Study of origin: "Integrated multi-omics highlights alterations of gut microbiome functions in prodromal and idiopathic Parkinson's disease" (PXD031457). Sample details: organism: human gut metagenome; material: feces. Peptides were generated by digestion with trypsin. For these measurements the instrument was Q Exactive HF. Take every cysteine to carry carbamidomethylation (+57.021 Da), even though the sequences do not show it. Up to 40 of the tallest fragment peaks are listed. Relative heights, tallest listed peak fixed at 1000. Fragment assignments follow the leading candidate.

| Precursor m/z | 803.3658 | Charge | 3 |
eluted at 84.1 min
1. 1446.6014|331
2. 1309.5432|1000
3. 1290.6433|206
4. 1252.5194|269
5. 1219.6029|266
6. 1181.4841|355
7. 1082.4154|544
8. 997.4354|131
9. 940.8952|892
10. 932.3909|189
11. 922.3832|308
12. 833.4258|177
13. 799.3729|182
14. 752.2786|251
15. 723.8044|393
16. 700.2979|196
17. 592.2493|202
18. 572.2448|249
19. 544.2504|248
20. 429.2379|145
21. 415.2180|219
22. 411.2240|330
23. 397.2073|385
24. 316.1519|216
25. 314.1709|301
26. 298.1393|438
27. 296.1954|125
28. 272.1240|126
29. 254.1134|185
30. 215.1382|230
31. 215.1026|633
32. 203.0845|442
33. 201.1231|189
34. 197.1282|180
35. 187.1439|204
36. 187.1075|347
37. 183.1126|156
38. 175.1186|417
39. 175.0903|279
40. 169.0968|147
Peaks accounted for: 175.1186 y1, 183.1126 internal VT-H2O, 187.1075 a2, 187.1439 internal TL-CO, 197.1282 internal TL-H2O, 201.1231 internal VT, 215.1026 b2, 215.1382 internal TL, 254.1134 internal PSS-H2O, 272.1240 internal PSS, 298.1393 internal DVT-H2O, 314.1709 b3, 316.1519 internal DVT, 397.2073 b4-H2O, 415.2180 b4, 572.2448 internal PSSYH, 592.2493 y5, 723.8044 y13²⁺, 752.2786 y6, 922.3832 y8, 940.8952 y17²⁺, 997.4354 y18²⁺, 1082.4154 y9, 1181.4841 y10, 1252.5194 y11, 1309.5432 y12, 1446.6014 y13
Top candidate: VDVTLPSSYHGAVCGLCGNMDR
How sure: confident
Mods: only the fixed ones
Formula: C99H158N30O34S3
Calculated mass: 2407.0719 Da
Backbone bonds with an ion: 13 of 21
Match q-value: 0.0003
Measured neutral mass: 2407.076 Da